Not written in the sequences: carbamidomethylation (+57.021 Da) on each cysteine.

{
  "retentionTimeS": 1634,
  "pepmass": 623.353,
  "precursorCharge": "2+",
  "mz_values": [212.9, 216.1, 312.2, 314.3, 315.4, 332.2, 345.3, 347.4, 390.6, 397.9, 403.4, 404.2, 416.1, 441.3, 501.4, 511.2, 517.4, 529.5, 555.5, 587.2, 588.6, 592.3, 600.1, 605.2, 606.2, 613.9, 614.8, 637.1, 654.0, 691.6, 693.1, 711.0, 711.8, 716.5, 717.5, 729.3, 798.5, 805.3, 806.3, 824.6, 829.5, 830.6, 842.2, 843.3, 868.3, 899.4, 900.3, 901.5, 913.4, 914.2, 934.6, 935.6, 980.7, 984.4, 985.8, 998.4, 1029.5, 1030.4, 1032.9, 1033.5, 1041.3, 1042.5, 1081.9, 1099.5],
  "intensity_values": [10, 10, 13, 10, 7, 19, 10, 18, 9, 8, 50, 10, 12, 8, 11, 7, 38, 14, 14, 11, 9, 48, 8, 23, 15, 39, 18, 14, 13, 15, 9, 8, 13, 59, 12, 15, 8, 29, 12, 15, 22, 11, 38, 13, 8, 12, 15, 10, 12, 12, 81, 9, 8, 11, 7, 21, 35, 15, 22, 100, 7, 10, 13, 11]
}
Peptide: VLVENVNMVTK
Confidence: secure, 99%
Elemental formula: C54H96N14O17S
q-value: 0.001
Annotated peaks: 312.2 = b3, 347.4 = y3, 403.4 = y7++, 441.3 = b4, 517.4 = y9++, 555.5 = b5, 592.3 = y5, 613.9 = precursor-H2O++, 691.6 = y6, 805.3 = y7, 806.3 = y7 isotope, 899.4 = b8, 934.6 = y8, 935.6 = y8 isotope, 980.7 = b9-H2O, 998.4 = b9, 1033.5 = y9, 1099.5 = b10

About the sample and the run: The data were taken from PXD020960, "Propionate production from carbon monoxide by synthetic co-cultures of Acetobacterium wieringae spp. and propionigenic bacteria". The study's record names Acetobacterium wieringae and Anaerotignum neopropionicum DSM 3847. Experimental condition: strain: Acetobacterium wieringae strain JM + Anaerotignum neopropionicum DSM 3847; material: cell pellet; treatment: carbon monoxide with 20 mM acetate; medium: basal medium with 1 mM formate, 0.1 g/L yeast extract, 20 mM acetate, CO/N2/CO2 (50:30:20) headspace; time: day 15; extract: SDS lysate, in-gel trypsin digest; fraction: gel slice 4. The sample was digested using trypsin. Instrument = LTQ Orbitrap; fragmentation = CID. Low-resolution MS/MS; allow 0.5 m/z on fragment masses.